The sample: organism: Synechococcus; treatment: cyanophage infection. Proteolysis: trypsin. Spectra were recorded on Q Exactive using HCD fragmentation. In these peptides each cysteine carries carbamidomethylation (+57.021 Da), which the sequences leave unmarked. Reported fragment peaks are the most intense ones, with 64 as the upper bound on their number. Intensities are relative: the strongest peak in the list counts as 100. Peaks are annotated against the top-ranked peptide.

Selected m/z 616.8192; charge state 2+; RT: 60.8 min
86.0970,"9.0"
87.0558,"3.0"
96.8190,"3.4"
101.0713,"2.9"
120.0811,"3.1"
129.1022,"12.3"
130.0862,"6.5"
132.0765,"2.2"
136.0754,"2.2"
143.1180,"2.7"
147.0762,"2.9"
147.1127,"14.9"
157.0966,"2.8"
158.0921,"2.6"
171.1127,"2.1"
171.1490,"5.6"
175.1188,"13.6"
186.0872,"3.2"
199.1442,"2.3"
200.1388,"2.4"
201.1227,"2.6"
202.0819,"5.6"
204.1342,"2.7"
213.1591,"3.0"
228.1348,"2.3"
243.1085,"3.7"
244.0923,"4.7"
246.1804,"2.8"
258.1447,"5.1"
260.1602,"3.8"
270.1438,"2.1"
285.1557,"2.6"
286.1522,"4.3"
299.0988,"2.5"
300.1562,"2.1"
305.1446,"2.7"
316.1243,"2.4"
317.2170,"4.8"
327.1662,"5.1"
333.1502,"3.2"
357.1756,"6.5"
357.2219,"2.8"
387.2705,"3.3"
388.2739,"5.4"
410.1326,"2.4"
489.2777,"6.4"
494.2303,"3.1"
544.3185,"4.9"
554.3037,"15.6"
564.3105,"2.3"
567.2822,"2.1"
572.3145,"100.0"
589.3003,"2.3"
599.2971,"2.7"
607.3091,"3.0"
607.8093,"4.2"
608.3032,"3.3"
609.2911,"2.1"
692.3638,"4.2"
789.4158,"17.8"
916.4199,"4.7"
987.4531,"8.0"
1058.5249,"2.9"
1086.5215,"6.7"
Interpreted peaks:
m/z 147.1127: y1+
m/z 129.1022: y1-H2O+
m/z 987.4531: b9+
m/z 1086.5215: b10+
m/z 130.0862: y1-NH3+
m/z 171.1490: a2+
m/z 317.2170: y3+
m/z 916.4199: b8+
m/z 607.8093: parent-H2O++
m/z 608.3032: parent-NH3++
m/z 494.2303: b9++
m/z 1058.5249: a10+
m/z 246.1804: y2+
m/z 199.1442: b2+
m/z 567.2822: y10++
Suggested sequence: VVGDREMEAVK [near certain]
PTMs: none | Elemental formula: C51H89N15O18S | Monoisotopic mass: 1231.6231 Da | Explained intensity: 22% | Bond coverage: 5 of 10 | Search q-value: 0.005 | Measured neutral mass: 1231.624 Da